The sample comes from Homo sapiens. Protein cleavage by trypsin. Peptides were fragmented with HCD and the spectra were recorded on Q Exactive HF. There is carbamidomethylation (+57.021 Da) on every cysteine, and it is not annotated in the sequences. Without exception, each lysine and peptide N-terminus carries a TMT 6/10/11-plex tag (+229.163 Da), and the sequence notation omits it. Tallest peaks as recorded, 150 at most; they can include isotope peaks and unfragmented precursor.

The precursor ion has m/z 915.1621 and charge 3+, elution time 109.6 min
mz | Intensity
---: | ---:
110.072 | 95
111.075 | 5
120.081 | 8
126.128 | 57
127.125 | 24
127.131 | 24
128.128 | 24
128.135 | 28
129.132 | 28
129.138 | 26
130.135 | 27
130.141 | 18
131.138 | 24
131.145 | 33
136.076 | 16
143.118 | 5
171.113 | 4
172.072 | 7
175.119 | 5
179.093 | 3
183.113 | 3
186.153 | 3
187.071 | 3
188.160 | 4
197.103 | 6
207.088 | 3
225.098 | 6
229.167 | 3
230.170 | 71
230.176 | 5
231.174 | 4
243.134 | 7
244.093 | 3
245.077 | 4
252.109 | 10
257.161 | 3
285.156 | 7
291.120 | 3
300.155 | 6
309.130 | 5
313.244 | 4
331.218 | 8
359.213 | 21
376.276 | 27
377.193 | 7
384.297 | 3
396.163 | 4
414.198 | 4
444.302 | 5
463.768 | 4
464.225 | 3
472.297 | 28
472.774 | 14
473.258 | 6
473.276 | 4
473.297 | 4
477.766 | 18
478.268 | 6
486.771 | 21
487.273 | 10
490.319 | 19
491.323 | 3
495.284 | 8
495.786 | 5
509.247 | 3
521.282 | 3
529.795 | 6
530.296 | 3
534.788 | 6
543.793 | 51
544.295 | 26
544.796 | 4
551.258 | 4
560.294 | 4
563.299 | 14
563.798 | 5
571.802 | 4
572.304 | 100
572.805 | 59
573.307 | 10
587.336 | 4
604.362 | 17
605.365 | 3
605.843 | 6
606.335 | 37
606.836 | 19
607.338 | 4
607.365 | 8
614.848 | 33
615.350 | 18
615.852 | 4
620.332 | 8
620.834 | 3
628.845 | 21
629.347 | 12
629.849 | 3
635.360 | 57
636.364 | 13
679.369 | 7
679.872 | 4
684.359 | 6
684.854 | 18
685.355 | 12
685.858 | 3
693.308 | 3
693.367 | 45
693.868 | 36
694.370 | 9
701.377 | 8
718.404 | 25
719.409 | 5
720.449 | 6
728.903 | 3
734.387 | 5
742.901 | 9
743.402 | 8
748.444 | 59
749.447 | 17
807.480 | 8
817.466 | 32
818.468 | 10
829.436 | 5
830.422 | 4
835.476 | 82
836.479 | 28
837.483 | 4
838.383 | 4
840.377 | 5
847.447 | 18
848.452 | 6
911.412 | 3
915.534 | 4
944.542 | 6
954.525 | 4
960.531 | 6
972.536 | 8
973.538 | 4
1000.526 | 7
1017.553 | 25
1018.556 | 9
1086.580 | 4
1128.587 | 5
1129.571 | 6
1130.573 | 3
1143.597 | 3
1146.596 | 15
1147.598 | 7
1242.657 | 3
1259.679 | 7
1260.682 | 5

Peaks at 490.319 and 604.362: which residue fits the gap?
It works out to 114.043, which fits asparagine (N) (residue mass 114.043).

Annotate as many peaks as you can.
y1 +K 376.28 | y2 +N 490.32 | y3 +N 604.36 | y4 +N 718.40 | y5 +E 847.45 | y6 +L 960.53 | y7 +G 1017.55 | y8 +E 1146.60 | y9 +I 1259.68 | b1 +E 359.21 | b2 +L 472.30 | b3 +Y 635.36 | b4 +L 748.44 | b5 +S 835.48 | b6 +H 972.54 | b6^2 486.77 | b7 +N 1086.58 | b7^2 543.79 | b8 +G 1143.60 | b8^2 572.30 | b9^2 +I 628.85 | b10^2 +E 693.37 | b11^2 +V 742.90 | y3-NH3 587.34 | y4-NH3 701.38 | y5-NH3 830.42 | y7-NH3 1000.53 | y8-H2O 1128.59 | y8-NH3 1129.57 | y9-NH3 1242.66 | b5-H2O 817.47 | b6-H2O 954.53 | b6-H2O^2 477.77 | b7-H2O^2 534.79 | b8-H2O^2 563.30 | b9-NH3^2 620.33 | b10-H2O^2 684.36 | b10-NH3^2 684.85 | b11-NH3^2 734.39 | a1 331.22 | a2 444.30 | a3 607.37 | a4 720.45 | a5 807.48 | a6 944.54 | int(GI-CO) 143.12 | int(GI) 171.11 | int(NG) 172.07 | int(EG) 187.07 | int(SH-CO) 197.10 | int(SH-H2O) 207.09 | int(SH) 225.10 | int(IE) 243.13 | int(EN) 244.09 | int(HN) 252.11 | int(NGI) 285.16 | int(GIE) 300.16 | int(HNG) 309.13 | int(SHNG) 396.16 | int(NGIE) 414.20 | immonium H 110.07 | immonium Y 136.08 | intact tag 230.17 | reporter ion 126.13 | reporter ion 127.13 | reporter ion 127.13 | reporter ion 128.13 | reporter ion 128.14 | reporter ion 129.13 | reporter ion 129.14 | reporter ion 130.14 | reporter ion 130.14 | reporter ion 131.14 | reporter ion 131.15 | immonium H M+1 111.08 | intact tag M+1 231.17 | b6-H2O^2 M+1 478.27 | b6^2 M+1 487.27 | y2 M+1 491.32 | b7^2 M+1 544.30 | b7^2 M+2 544.80 | b8-H2O^2 M+1 563.80 | b8^2 M+1 572.81 | b8^2 M+2 573.31 | y3 M+1 605.37 | b9-NH3^2 M+1 620.83 | b9^2 M+1 629.35 | b9^2 M+2 629.85 | b3 M+1 636.36 | b10-NH3^2 M+1 685.36 | b10-NH3^2 M+2 685.86 | b10^2 M+1 693.87 | b10^2 M+2 694.37 | y4 M+1 719.41 | b11^2 M+1 743.40 | b4 M+1 749.45 | b5-H2O M+1 818.47 | b5 M+1 836.48 | b5 M+2 837.48 | y5 M+1 848.45 | b6 M+1 973.54 | y7 M+1 1018.56 | y8-NH3 M+1 1130.57 | y8 M+1 1147.60 | y9 M+1 1260.68

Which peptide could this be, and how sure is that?
1) ELYLSHNGIEVIEGLENNNK (confidence 99%)

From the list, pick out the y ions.
y1, y2, y3, y4, y5, y6, y7, y8 and y9.

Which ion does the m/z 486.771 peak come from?
Identity of m/z 486.771: b6^2 - the first 6 residues (ELYLSH), charge 2+.

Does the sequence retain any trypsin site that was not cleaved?
No.